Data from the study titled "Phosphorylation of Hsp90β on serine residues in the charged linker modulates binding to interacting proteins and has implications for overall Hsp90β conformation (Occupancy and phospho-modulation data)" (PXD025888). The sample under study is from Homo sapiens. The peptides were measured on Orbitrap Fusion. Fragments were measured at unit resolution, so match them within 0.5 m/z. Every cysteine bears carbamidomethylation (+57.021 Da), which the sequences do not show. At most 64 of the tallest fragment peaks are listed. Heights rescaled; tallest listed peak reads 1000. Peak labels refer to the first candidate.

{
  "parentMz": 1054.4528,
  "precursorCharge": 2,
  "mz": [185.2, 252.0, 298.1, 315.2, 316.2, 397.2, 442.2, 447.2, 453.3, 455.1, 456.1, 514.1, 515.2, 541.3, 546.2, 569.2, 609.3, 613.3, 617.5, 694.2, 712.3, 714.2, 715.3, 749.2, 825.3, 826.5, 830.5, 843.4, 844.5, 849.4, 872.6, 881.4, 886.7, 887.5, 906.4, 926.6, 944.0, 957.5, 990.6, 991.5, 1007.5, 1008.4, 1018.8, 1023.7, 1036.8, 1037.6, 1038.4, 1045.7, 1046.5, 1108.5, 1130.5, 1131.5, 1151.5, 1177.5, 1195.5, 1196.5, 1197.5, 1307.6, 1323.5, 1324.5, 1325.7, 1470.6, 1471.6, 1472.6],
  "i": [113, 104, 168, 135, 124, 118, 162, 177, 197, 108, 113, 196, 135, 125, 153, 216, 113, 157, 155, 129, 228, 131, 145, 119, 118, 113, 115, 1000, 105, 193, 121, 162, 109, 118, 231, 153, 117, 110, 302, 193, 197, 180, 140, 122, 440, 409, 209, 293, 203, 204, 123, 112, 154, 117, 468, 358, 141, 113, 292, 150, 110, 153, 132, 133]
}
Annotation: 185.2 (y1 +R[Label:13C(6)15N(4)]); 316.2 (y2 +M); 453.3 (y3 +H); 712.3 (y5 +CV); 849.4 (y6 +H); 906.4 (y7 +G); 1007.5 (y8 +T); 1108.5 (y9 +T); 1195.5 (y10 +S); 1323.5 (y11 +Q); 1470.6 (y12 +F); 298.1 (y2-H2O); 694.2 (y5-H2O); 1177.5 (y10-H2O); 1045.7 (prec-H2O^2); 1196.5 (y10 M+1); 1324.5 (y11 M+1); 1471.6 (y12 M+1)
Match: YGDGGSTFQSTTGHCVHMR[Label:13C(6)15N(4)]
Estimated confidence: firm, 99%
PTMs: a heavy SILAC label on R19
Molecular formula: C80[13C]6H128N24[15N]4O30S2
Precursor error: +1.7 ppm
Intensity explained: 32%
Backbone bonds with an ion: 11 of 18
Protein: Heterogeneous nuclear ribonucleoprotein H (HNRNPH1, P31943)
Residues: 276-294
Taxon: Homo sapiens
Measured neutral mass: 2106.891 Da
Residues the ladder does not order: Y1-T7, C15-V16